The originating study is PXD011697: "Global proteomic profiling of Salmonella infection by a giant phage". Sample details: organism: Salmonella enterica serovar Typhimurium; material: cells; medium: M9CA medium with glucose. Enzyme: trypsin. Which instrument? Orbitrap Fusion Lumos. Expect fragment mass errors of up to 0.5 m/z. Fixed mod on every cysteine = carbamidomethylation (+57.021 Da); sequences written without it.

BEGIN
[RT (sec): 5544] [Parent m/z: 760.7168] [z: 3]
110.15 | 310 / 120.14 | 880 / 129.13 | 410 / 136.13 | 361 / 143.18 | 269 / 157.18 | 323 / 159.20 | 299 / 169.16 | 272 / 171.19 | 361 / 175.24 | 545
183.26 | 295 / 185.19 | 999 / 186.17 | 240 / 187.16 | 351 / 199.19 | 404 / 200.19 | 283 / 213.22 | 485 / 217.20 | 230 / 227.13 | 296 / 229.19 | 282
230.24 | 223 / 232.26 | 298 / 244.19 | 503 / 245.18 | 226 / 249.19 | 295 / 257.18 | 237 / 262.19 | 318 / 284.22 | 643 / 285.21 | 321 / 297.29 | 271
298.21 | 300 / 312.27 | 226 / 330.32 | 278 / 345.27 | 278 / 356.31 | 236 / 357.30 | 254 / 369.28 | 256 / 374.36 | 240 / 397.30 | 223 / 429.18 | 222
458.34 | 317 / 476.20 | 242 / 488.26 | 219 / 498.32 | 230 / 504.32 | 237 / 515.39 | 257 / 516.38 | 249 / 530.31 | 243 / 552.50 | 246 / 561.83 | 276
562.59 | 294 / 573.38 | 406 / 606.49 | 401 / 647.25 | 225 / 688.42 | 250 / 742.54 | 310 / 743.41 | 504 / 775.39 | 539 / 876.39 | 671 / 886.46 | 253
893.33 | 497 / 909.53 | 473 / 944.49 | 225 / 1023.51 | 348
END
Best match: LAQQSLSEITGEFTSDDLLGR - 99%
Mods: none; Precursor mass error: +0.2 ppm; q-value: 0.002
Annotated peaks:
120.14 → immonium F
157.18 → a2+ or y1-H2O+
175.24 → y1+
185.19 → b2+
232.26 → y2+
345.27 → y3+
458.34 → y4+
573.38 → y5+
688.42 → y6+
775.39 → y7+
876.39 → y8+
1023.51 → y9+